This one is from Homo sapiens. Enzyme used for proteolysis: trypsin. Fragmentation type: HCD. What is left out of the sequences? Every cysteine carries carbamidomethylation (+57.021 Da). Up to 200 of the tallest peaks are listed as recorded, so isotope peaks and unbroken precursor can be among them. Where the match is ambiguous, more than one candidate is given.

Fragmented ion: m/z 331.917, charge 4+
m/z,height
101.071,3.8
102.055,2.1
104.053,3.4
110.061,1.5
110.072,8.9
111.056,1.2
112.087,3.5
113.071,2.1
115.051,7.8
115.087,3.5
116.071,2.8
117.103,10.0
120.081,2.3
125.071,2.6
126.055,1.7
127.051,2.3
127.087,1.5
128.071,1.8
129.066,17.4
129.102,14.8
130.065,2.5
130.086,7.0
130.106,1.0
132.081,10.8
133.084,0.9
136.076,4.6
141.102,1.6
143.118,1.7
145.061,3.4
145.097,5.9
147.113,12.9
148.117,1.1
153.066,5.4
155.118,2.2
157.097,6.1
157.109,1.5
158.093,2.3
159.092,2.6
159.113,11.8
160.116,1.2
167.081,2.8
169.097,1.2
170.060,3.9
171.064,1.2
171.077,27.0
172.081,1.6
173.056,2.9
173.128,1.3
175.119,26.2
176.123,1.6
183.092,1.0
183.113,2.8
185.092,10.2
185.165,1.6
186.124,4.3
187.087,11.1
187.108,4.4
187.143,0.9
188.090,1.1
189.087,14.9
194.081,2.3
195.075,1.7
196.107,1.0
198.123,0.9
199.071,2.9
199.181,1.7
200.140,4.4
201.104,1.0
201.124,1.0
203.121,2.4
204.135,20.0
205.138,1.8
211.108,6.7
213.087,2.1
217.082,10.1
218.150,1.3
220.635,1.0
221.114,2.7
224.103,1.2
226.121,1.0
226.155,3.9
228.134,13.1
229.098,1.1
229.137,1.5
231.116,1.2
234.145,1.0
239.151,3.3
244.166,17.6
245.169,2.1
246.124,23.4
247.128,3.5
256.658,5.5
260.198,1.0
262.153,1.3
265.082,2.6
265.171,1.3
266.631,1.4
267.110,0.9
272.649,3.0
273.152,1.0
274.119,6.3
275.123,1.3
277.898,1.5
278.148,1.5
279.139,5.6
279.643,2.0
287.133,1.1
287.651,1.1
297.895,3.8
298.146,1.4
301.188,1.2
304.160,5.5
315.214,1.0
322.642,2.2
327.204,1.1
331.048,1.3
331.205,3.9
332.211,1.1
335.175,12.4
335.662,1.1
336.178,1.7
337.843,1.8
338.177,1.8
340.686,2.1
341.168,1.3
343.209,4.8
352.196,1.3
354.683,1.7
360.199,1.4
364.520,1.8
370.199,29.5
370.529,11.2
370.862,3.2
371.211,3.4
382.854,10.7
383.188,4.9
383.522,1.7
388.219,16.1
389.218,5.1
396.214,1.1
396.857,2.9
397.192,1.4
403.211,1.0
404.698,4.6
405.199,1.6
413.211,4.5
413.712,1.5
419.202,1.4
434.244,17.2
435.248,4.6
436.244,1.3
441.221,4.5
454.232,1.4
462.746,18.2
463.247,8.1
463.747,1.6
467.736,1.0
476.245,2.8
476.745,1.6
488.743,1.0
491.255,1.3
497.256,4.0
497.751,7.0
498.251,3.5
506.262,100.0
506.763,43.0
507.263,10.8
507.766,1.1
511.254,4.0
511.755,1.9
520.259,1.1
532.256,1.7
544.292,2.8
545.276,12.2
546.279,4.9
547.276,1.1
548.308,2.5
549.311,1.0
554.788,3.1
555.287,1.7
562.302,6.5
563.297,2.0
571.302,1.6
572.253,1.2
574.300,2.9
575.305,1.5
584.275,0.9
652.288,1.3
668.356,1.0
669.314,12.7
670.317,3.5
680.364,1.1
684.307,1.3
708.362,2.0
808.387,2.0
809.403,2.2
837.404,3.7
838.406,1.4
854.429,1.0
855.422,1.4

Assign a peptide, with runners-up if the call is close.
TDPSVRPMHER
ID confidence: almost certain, 99%

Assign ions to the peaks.
y1 +R = 175.119, y2 +E = 304.160, y3 +H = 441.221, y3++ = 221.114, y5 +PM = 669.314, y6++ +R = 413.211, y7++ +V = 462.746, y8++ +S = 506.262, y8+++ = 337.843, y9++ +P = 554.788, y9+++ = 370.199, y9++++ = 277.898, b2 +TD = 217.082, b9+++ = 341.168, y1-H2O = 157.109, y1-NH3 = 158.093, y2-NH3 = 287.133, y5-NH3 = 652.288, y6-NH3 = 808.387, y6-NH3++ = 404.698, y7-NH3++ = 454.232, y8-H2O++ = 497.256, y8-NH3++ = 497.751, b2-H2O = 199.071, a2 = 189.087, internal SVR = 343.209, internal PSVRPM = 668.356, immonium E = 102.055, immonium M = 104.053, immonium H = 110.072, immonium R-NH3 = 112.087, y1 iso1 = 176.123, y9++++ iso1 = 278.148, y8+++ iso1 = 338.177, y6-NH3++ iso1 = 405.199, y6++ iso1 = 413.712, y7++ iso1 = 463.247, y7++ iso2 = 463.747, y8-NH3++ iso1 = 498.251, y8++ iso1 = 506.763, y8++ iso2 = 507.263, y8++ iso3 = 507.766, y9++ iso1 = 555.287, y5 iso1 = 670.317